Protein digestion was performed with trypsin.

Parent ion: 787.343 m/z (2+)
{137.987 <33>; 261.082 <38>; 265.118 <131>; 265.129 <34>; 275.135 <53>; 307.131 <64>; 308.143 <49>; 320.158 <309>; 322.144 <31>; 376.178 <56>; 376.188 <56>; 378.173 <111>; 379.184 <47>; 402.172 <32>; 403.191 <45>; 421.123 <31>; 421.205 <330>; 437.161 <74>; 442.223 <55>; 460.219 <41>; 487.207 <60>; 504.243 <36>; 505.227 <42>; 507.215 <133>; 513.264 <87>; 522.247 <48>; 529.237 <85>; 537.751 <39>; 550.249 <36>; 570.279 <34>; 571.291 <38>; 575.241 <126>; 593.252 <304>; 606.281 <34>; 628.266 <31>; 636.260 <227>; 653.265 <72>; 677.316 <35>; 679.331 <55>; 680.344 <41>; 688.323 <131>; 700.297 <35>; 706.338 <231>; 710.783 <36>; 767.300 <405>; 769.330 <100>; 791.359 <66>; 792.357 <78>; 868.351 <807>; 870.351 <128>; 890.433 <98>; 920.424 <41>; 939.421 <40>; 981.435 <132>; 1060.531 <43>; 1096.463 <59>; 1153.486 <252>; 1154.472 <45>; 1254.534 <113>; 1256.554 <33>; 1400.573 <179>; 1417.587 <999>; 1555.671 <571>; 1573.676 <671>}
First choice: GVYTGDITMEEAC(cam)K
Assignment confidence: secure, 99%
Other contenders: none close
Modified residues: carbamidomethylation on C13
Matched intensity: 69%
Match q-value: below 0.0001
Measured neutral mass: 1572.671 Da
Fragment ions: {"int YT": 265.118, "b3": 320.158, "y3": 378.173, "b4-H2O": 403.191, "b4": 421.205, "int YTGD": 437.161, "b5-H2O": 460.219, "y4": 507.215, "b6-H2O": 575.241, "b6": 593.252, "y5": 636.260, "b7-H2O": 688.323, "y12-H2O++": 700.297, "b7": 706.338, "y6": 767.300, "y7": 868.351, "b9-H2O": 920.424, "y8": 981.435, "y9": 1096.463, "y10": 1153.486, "y11": 1254.534, "y12-NH3": 1400.573, "y12": 1417.587, "p": 1573.676}